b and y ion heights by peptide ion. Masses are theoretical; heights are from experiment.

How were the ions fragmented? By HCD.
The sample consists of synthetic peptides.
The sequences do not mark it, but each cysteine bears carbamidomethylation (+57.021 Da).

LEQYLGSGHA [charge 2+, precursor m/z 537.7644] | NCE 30
227.114|0.180 (y2); 243.134|0.580 (b2);
271.140|0.090 (y6++); 284.135|0.150 (y3);
371.193|0.330 (b3); 416.701|0.080 (y8++);
428.189|1.000 (y5); 534.256|0.120 (b4);
541.273|0.610 (y6); 647.340|0.030 (b5);
704.336|0.680 (y7); 832.395|0.420 (y8);
961.437|0.150 (y9)

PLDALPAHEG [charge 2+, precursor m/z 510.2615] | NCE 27
205.082|0.020 (y2); 211.144|0.430 (b2);
326.171|0.370 (b3); 342.141|0.220 (y3);
397.208|0.430 (b4); 408.224|0.180 (b8++);
413.178|0.040 (y4); 472.745|0.200 (b9++);
607.345|0.020 (b6); 623.315|0.220 (y6);
678.382|0.090 (b7); 694.352|0.200 (y7);
809.379|1.000 (y8); 815.441|0.040 (b8);
922.463|0.350 (y9)

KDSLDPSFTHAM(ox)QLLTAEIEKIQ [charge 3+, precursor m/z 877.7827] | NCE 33
147.076|0.489 (y1); 244.129|0.333 (b2);
260.160|0.489 (y2); 331.161|0.089 (b3);
372.182|0.044 (b7++); 388.255|0.467 (y3);
444.245|0.111 (b4); 517.298|0.222 (y4);
559.272|1.000 (b5); 564.770|0.156 (b10++);
600.288|0.156 (b11++); 630.382|0.111 (y5);
673.806|0.178 (b12++); 737.835|0.311 (b13++);
743.357|0.044 (b7); 759.425|0.089 (y6);
794.377|0.356 (b14++); 830.462|0.111 (y7);
850.919|0.244 (b15++); 890.425|0.067 (b8);
901.443|0.133 (b16++); 931.509|0.156 (y8);
936.962|0.133 (b17++); 991.473|0.111 (b9);
1001.483|0.378 (b18++); 1037.038|0.133 (y18++);
1044.594|0.111 (y9); 1058.025|0.067 (b19++);
1094.551|0.044 (y19++); 1122.546|0.089 (b20++);
1128.532|0.067 (b10); 1194.609|0.044 (y21++);
1199.569|0.044 (b11)

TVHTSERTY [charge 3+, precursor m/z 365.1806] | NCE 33
182.081|0.110 (y1); 283.129|0.070 (y2);
338.182|0.120 (b3); 406.206|0.040 (b7++);
439.230|0.250 (y3); 447.209|0.310 (y7++);
496.743|0.040 (y8++); 568.273|0.210 (y4);
655.305|0.500 (y5); 756.352|1.000 (y6);
893.411|0.040 (y7)

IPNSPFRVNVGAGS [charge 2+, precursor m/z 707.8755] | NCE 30
106.050|0.050 (y1); 163.071|0.170 (y2);
211.144|0.250 (b2); 234.108|0.060 (y3);
291.130|0.110 (y4); 325.187|0.140 (b3);
390.198|0.100 (y5); 412.219|0.210 (b4);
502.270|0.100 (y10++); 504.241|0.090 (y6);
513.280|0.120 (b9++); 562.814|0.170 (b10++);
591.325|0.150 (b11++); 626.844|0.160 (b12++);
651.333|1.000 (y13++); 655.354|0.080 (b13++);
1003.532|0.800 (y10); 1025.553|0.140 (b9);
1090.564|0.420 (y11); 1124.621|0.140 (b10);
1204.607|0.480 (y12); 1301.660|0.220 (y13)